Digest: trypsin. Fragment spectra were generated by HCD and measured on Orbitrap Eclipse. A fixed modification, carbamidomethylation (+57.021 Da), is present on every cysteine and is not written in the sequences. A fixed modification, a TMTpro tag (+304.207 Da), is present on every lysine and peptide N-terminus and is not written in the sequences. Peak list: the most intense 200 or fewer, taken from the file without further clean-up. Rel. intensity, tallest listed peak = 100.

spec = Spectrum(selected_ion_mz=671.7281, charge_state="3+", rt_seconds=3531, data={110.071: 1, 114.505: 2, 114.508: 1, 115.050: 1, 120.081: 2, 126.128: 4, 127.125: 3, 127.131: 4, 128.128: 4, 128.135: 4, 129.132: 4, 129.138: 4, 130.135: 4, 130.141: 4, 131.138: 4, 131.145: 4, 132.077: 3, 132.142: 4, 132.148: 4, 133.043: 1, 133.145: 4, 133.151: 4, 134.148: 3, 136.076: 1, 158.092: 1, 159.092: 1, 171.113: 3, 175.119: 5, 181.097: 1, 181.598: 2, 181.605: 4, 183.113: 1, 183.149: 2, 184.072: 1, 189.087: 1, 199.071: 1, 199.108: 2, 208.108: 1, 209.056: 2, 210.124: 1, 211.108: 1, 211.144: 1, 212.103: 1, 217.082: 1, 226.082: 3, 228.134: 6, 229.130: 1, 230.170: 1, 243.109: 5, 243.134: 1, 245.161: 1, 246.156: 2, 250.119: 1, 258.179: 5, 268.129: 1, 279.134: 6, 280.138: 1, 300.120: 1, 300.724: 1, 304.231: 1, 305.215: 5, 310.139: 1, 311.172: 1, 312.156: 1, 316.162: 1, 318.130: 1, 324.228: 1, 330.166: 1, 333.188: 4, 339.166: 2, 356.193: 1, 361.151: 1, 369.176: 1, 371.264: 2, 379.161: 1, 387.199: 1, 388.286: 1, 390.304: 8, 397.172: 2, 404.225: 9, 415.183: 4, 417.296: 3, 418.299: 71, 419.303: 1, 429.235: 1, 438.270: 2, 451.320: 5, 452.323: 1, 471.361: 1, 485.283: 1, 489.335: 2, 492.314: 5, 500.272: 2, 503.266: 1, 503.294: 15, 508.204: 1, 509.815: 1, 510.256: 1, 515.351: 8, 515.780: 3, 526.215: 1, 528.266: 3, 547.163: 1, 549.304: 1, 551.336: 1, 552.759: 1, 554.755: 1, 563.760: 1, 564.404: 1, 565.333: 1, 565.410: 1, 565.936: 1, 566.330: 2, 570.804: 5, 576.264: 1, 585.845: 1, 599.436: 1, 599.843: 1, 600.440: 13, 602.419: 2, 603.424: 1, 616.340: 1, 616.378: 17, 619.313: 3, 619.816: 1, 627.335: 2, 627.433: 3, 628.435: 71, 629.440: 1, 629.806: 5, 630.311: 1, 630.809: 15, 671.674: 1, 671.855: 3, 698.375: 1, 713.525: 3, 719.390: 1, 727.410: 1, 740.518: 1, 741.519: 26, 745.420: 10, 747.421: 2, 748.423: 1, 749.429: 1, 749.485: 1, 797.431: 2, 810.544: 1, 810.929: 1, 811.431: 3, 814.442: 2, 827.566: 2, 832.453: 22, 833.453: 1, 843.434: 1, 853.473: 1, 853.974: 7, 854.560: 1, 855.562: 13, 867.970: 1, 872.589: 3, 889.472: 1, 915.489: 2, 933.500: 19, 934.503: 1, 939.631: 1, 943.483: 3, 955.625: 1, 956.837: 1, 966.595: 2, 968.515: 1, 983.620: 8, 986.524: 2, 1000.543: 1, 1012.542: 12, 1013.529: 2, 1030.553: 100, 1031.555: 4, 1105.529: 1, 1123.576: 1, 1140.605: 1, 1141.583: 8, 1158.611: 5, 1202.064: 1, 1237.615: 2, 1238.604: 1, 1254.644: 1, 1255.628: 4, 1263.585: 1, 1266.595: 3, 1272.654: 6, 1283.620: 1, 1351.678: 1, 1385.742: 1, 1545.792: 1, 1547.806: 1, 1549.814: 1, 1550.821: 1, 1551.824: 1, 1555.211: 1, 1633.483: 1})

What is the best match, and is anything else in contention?
1. LPILNQPTSEIVASAR	near certain, 99%

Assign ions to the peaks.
{"126.128": "tag reporter", "127.125": "tag reporter", "127.131": "tag reporter", "128.128": "tag reporter", "128.135": "tag reporter", "129.132": "tag reporter", "129.138": "tag reporter", "130.135": "tag reporter", "130.141": "tag reporter", "131.138": "tag reporter", "131.145": "tag reporter", "132.142": "tag reporter", "132.148": "tag reporter", "133.145": "tag reporter", "133.151": "tag reporter", "134.148": "tag reporter", "158.092": "y1-NH3", "171.113": "int(VA)", "175.119": "y1", "181.097": "int(PT-H2O)", "183.149": "int(PI-CO)", "189.087": "int(TS)", "199.071": "int(SE-H2O)", "199.108": "int(PT)", "211.144": "int(PI)", "217.082": "int(SE)", "228.134": "int(LN)", "229.130": "y2-NH3", "243.109": "int(NQ)", "243.134": "int(EI)", "246.156": "y2", "300.120": "int(TSE-H2O)", "305.215": "tag ion", "312.156": "int(SEI-H2O)", "316.162": "y3-NH3", "318.130": "int(TSE)", "324.228": "int(PIL)", "330.166": "int(SEI)", "333.188": "y3", "356.193": "int(LNQ)", "387.199": "y4-NH3", "390.304": "a1", "404.225": "y4", "415.183": "int(PTSE)", "418.299": "b1", "419.303": "b1 isotope", "429.235": "int(SEIV)", "438.270": "int(PILN)", "485.283": "y5-H2O", "503.294": "y5", "515.351": "b2", "515.780": "y10^2", "528.266": "int(PTSEI)", "566.330": "int(PILNQ)", "570.804": "y11-H2O^2", "600.440": "a3", "616.378": "y6", "627.335": "int(PTSEIV)", "628.435": "b3", "629.440": "b3 isotope", "713.525": "a4", "727.410": "y7-H2O", "741.519": "b4", "745.420": "y7", "814.442": "y8-H2O", "827.566": "a5", "832.453": "y8", "833.453": "y8 isotope", "855.562": "b5", "915.489": "y9-H2O", "933.500": "y9", "934.503": "y9 isotope", "955.625": "a6", "966.595": "b6-NH3", "983.620": "b6", "1012.542": "y10-H2O", "1013.529": "y10-NH3", "1030.553": "y10", "1031.555": "y10 isotope", "1140.605": "y11-H2O", "1141.583": "y11-NH3", "1158.611": "y11", "1254.644": "y12-H2O", "1255.628": "y12-NH3", "1272.654": "y12", "1385.742": "y13"}